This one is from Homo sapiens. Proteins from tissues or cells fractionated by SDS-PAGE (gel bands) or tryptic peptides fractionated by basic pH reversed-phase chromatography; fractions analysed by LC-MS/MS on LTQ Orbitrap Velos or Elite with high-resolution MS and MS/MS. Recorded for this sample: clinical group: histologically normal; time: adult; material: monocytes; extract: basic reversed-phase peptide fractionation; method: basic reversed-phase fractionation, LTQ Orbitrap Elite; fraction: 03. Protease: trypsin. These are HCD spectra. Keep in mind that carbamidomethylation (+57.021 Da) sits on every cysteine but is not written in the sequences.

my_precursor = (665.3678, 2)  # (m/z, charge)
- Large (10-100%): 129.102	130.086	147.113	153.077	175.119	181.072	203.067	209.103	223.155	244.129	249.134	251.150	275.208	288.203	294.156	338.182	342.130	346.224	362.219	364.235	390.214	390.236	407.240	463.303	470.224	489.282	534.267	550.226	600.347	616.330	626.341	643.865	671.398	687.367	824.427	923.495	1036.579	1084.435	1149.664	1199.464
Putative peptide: [Carbamyl]-HLLVHAPEDKK 99%
Molecular formula: C59H96N18O17
Theoretical neutral mass: 1328.7201 Da
Matched intensity: 58%
Bond coverage: 9 of 10
Protein match: ATP-citrate synthase (ACLY, P53396)
Protein positions: 168-178
Organism: Homo sapiens
Precursor neutral mass: 1328.721 Da
Stretches of unproven order: P7-E8
Fragment ions: 616.33 y5, 294.16 b2, 181.07 b1, 129.10 y1-H2O, 824.43 y7, 1036.58 y9, 687.37 y6, 407.24 b3, 275.21 y2, 470.22 internal PEDK, 923.50 y8, 153.08 a1, 147.11 y1, 1149.66 y10, 244.13 internal DK, 463.30 internal LLVH, 130.09 y1-NH3, 342.13 internal PED, 209.10 internal HA, 390.24 y3